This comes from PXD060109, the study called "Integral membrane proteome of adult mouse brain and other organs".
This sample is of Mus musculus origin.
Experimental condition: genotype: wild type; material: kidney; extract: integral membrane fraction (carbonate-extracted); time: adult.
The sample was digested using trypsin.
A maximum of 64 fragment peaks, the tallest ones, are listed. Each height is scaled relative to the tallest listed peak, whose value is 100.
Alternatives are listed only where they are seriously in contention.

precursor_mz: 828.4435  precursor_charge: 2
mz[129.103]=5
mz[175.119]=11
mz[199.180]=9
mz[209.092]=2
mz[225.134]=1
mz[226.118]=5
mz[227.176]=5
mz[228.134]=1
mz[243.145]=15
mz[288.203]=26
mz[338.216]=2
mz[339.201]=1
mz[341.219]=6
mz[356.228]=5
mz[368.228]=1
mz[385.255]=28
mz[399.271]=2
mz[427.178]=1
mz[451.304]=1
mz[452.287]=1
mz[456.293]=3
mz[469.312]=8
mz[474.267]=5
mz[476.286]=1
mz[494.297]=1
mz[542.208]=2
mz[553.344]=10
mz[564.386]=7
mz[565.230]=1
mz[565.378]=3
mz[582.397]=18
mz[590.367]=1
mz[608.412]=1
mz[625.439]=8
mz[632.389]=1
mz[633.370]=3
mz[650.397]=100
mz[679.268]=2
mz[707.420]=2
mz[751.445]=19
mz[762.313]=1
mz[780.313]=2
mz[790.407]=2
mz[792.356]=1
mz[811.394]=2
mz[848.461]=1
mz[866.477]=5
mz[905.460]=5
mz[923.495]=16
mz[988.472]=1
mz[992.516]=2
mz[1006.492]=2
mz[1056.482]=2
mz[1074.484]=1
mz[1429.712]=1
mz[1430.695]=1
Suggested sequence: LINKLC[+47.9847]GDTPPAPIR, probable
Formula: C71H122N20O23S; Precursor error: +0.7 ppm; Explained intensity: 83%; Cleavages seen: 13 of 14; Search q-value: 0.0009; Protein match: Cubilin (Cubn, Q9JLB4); Species: Mus musculus; Neutral mass: 1654.872 Da; Order taken from the database: none
Interpreted peaks: {"650.397": "y6", "385.255": "y3", "288.203": "y2", "751.445": "y7", "582.397": "b5", "923.495": "y9", "243.145": "internal NK", "175.119": "y1", "553.344": "y5", "199.180": "a2", "469.312": "b4", "564.386": "b5-18", "341.219": "b3", "866.477": "y8", "227.176": "b2", "356.228": "internal INK", "633.370": "y6-17", "456.293": "y4", "1006.492": "b9", "1056.482": "y10-18", "790.407": "b7", "368.228": "y3-17", "988.472": "b9-18", "1429.712": "y13", "452.287": "b4-17", "228.134": "internal IN", "848.461": "y8-18", "476.286": "internal PPAPI", "1074.484": "y10", "451.304": "b4-18"}